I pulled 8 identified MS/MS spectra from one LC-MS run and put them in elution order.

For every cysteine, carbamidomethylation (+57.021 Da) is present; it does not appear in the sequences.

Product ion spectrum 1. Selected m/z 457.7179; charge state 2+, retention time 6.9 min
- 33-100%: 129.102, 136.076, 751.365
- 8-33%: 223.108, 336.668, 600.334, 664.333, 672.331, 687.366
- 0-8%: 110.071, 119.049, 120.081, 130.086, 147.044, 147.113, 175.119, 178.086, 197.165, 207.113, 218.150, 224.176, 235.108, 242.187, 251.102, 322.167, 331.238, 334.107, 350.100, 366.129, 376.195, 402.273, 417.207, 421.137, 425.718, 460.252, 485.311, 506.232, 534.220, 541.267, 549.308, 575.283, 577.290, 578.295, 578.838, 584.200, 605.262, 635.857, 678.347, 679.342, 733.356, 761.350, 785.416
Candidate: YSDM(+15.99)ALAK
Posterior probability: 99%
Matched peaks: 147.113 y1; 218.150 y2; 331.238 y3; 402.273 y4; 549.308 y5; 664.333 y6; 751.365 y7; 251.102 b2; 366.129 b3; 584.200 b5; 129.102 y1-H2O; 130.086 y1-NH3; 485.311 y5-CH4SO; 600.334 y6-CH4SO; 687.366 y7-CH4SO; 733.356 y7-H2O; 223.108 a2; 425.718 p-CH4SO²⁺; 334.107 internal DM(+15.99)A; 350.100 internal SDM(+15.99); 421.137 internal SDM(+15.99)A; 136.076 immonium Y

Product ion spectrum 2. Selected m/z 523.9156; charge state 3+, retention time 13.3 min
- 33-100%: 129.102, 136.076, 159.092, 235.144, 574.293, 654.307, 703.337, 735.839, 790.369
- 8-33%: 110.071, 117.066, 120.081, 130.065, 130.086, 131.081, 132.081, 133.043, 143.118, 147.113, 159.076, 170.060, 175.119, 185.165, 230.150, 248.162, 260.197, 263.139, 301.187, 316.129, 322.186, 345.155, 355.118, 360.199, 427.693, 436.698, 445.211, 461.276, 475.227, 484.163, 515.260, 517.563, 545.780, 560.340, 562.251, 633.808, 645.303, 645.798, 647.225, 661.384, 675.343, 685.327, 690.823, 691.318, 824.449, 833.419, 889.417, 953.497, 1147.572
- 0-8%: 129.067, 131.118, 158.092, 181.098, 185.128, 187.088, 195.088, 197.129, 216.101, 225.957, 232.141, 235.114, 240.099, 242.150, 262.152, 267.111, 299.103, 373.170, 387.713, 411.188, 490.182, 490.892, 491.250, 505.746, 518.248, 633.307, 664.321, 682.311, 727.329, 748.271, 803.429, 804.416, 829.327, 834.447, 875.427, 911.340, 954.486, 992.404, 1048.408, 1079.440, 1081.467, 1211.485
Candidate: VYCGHEYTVSNLK
Posterior probability: 99%
Matched peaks: 147.113 y1; 260.197 y2; 461.276 y4; 560.340 y5; 661.384 y6; 824.449 y7; 953.497 y8; 545.780 y9²⁺; 1147.572 y10; 574.293 y10²⁺; 654.307 y11²⁺; 735.839 y12²⁺; 490.892 y12³⁺; 263.139 b2; 129.102 y1-H2O; 130.086 y1-NH3; 645.303 y11-H2O²⁺; 645.798 y11-NH3²⁺; 727.329 y12-NH3²⁺; 992.404 b8-H2O; 235.144 a2; 518.248 p-NH3³⁺; 355.118 internal CGH; 484.163 internal CGHE; 110.071 immonium H; 133.043 immonium C(cam); 136.076 immonium Y
Probably co-isolated: SAWEVDQGR, charge 2, m/z 524.25; its peaks: 159.076 b2; 175.119 y1; 232.141 y2; 345.155 b3; 360.199 y3; 475.227 y4; 703.337 y6; 889.417 y7

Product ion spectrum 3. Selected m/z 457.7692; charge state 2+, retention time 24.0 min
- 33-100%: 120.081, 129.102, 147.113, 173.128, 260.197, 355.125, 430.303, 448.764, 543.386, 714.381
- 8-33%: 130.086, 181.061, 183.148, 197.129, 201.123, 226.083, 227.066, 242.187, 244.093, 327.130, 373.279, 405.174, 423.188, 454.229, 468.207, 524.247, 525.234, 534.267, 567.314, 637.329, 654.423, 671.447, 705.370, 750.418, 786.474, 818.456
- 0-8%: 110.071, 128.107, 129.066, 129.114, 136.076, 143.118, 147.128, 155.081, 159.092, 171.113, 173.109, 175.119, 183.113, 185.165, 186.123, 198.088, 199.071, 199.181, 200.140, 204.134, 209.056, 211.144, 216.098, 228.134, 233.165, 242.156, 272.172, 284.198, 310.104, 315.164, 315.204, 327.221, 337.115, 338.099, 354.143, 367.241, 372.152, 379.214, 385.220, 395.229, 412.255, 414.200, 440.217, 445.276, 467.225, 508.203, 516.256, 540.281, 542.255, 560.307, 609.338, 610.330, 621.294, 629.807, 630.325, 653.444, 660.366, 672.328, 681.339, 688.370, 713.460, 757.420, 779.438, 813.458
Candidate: QDQIGILK
Posterior probability: 99%
Matched peaks: 147.113 y1; 260.197 y2; 373.279 y3; 430.303 y4; 543.386 y5; 671.447 y6; 786.474 y7; 244.093 b2; 372.152 b3; 542.255 b5; 129.102 y1-H2O; 130.086 y1-NH3; 242.187 y2-H2O; 654.423 y6-NH3; 226.083 b2-H2O; 227.066 b2-NH3; 354.143 b3-H2O; 355.125 b3-NH3; 467.225 b4-H2O; 468.207 b4-NH3; 524.247 b5-H2O; 525.234 b5-NH3; 637.329 b6-H2O; 750.418 b7-H2O; 216.098 a2; 448.764 p-H2O²⁺; 143.118 internal IG-CO; 171.113 internal IG; 284.198 internal IGI; 412.255 internal QIGI; 414.200 internal DQIG
Probably co-isolated: KGSGFGFQDLQGK, charge 3, m/z 456.90; its peaks: 186.123 b2; 204.134 y2; 445.276 y4; 534.267 b6; 560.307 y5; 681.339 b7

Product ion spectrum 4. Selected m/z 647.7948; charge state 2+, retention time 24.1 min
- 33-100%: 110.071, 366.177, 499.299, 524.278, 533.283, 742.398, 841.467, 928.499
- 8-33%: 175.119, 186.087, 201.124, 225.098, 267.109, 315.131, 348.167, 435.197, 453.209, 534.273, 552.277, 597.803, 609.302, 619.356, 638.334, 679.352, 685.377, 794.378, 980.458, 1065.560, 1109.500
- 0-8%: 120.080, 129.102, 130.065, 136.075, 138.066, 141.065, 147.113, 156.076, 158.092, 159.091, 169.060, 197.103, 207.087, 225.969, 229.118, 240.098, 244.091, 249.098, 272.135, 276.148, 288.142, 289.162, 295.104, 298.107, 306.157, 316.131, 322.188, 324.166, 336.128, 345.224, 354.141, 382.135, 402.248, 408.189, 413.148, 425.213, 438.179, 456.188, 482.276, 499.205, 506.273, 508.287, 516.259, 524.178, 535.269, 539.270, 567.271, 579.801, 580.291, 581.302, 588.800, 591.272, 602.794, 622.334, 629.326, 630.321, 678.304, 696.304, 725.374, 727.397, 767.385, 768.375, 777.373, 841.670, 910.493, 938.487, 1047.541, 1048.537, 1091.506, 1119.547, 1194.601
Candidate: ANEWDGNYGIR
Posterior probability: 90%
Matched peaks: 175.119 y1; 345.224 y3; 508.287 y4; 622.334 y5; 679.352 y6; 794.378 y7; 980.458 y8; 1109.500 y9; 186.087 b2; 315.131 b3; 169.060 b2-NH3; 158.092 a2; 136.075 immonium Y; 159.091 immonium W

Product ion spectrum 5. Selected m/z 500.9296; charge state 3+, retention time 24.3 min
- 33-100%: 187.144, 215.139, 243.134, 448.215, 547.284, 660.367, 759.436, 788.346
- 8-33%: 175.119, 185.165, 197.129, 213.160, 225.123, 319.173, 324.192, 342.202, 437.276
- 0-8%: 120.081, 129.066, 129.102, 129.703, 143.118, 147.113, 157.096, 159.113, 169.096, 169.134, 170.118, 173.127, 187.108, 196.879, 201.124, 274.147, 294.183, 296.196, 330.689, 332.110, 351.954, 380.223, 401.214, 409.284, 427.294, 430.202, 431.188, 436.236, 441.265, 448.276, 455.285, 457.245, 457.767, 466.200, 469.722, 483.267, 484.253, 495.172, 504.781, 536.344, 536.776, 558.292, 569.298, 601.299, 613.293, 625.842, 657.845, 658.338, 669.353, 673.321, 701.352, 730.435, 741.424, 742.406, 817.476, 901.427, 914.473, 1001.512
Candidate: VSLEALM(+15.99)KPDPER
Posterior probability: 90%
Matched peaks: 175.119 y1; 401.214 y3; 613.293 y5; 1001.512 y8; 536.776 y9²⁺; 601.299 y10²⁺; 657.845 y11²⁺; 701.352 y12²⁺; 187.108 b2; 569.298 y10-CH4SO²⁺; 625.842 y11-CH4SO²⁺; 669.353 y12-CH4SO²⁺; 169.096 b2-H2O; 436.236 b8-NH3²⁺; 159.113 a2
Probably co-isolated: EIVLVEGSR, charge 2, m/z 501.28; its peaks: 243.134 b2; 319.173 y3; 342.202 b3; 448.215 y4; 455.285 b4; 547.284 y5; 660.367 y6; 759.436 y7

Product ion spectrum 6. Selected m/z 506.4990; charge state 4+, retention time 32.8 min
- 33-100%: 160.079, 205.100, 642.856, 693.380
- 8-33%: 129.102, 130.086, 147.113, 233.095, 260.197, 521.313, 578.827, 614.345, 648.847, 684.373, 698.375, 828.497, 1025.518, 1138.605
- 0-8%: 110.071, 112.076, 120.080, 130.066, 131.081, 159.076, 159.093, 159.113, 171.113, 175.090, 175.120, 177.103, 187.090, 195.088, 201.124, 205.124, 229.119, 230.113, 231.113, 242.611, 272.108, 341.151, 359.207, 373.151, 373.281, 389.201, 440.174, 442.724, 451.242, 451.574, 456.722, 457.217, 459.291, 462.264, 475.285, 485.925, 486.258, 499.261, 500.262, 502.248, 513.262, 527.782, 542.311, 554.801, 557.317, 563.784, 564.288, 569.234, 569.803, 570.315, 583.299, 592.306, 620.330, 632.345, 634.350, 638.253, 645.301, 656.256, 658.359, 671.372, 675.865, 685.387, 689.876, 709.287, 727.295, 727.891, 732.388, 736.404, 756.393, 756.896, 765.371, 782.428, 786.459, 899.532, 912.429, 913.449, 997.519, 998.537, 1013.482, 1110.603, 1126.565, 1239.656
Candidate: HGMWGSALEMHTKPWVR
Posterior probability: 90%
Matched peaks: 175.120 y1; 557.317 y4; 786.459 y6; 462.264 y7²⁺; 527.782 y8²⁺; 592.306 y9²⁺; 648.847 y10²⁺; 684.373 y11²⁺; 727.891 y12²⁺; 756.393 y13²⁺; 195.088 b2; 569.234 b5; 656.256 b6; 727.295 b7; 583.299 y9-H2O²⁺; 675.865 y11-NH3²⁺; 638.253 b6-H2O; 709.287 b7-H2O; 502.248 p-NH3⁴⁺; 110.071 immonium H; 159.093 immonium W; 756.896 y13²⁺ isotope

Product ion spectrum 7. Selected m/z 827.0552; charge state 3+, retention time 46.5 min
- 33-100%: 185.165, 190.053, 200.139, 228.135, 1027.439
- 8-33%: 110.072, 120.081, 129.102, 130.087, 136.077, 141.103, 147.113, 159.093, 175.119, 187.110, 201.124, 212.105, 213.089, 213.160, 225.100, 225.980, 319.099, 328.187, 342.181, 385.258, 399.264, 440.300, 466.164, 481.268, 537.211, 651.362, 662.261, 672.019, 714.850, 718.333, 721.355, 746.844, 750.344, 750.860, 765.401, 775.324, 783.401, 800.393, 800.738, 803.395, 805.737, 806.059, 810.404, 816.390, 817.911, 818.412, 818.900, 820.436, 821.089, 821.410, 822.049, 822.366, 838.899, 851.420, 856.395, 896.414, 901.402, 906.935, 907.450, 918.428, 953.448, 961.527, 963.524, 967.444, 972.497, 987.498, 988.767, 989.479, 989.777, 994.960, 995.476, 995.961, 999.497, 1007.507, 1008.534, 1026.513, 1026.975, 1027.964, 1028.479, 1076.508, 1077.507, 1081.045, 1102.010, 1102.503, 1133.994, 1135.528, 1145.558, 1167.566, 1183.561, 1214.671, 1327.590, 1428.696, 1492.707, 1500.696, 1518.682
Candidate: (+42.01)-M(+15.99)EFAIQHTWDSNPVNHEPIR
Posterior probability: 99%
Matched peaks: 175.119 y1; 385.258 y3; 651.362 y5; 765.401 y6; 961.527 y8; 481.268 y8²⁺; 851.420 y14²⁺; 1007.507 y17²⁺; 1081.045 y18²⁺; 1145.558 y19²⁺; 190.053 b1; 319.099 b2; 466.164 b3; 537.211 b4; 906.935 y15-NH3²⁺; 110.072 immonium H; 120.081 immonium F; 159.093 immonium W

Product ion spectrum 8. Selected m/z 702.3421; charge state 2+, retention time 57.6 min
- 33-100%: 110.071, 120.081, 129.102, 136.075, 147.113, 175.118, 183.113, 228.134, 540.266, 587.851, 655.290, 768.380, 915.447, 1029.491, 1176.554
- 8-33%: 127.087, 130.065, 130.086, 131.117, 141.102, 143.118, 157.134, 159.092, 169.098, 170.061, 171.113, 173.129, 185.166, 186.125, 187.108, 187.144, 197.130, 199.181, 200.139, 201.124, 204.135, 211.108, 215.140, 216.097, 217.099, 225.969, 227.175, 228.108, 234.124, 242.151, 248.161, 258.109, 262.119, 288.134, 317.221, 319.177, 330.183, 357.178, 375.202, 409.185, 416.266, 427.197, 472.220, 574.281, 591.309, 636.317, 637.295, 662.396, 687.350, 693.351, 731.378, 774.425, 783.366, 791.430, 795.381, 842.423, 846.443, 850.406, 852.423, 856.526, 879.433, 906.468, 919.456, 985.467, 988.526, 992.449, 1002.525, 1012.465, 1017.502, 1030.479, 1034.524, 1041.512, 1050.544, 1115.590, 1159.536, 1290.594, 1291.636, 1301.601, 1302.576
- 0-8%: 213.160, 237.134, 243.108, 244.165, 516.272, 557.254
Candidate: LNFNFIDYETK
Posterior probability: 90%
Matched peaks: 147.113 y1; 248.161 y2; 540.266 y4; 655.290 y5; 768.380 y6; 915.447 y7; 1029.491 y8; 1176.554 y9; 1290.594 y10; 228.134 b2; 375.202 b3; 636.317 b5; 129.102 y1-H2O; 130.086 y1-NH3; 1012.465 y8-NH3; 1159.536 y9-NH3; 211.108 b2-NH3; 472.220 b4-NH3; 731.378 b6-H2O; 200.139 a2; 693.351 p-H2O²⁺; 234.124 internal NF-CO; 262.119 internal NF; 409.185 internal FNF; 120.081 immonium F; 136.075 immonium Y

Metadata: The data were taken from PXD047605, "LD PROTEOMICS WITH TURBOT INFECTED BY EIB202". Source species: Scophthalmus maximus. Conditions of this sample: material: liver lipid droplets; time: 48 hours post-injection; treatment: PBS injection (control). Enzymatic digestion was performed using trypsin. Instrument: Q Exactive HF (fragmentation by HCD).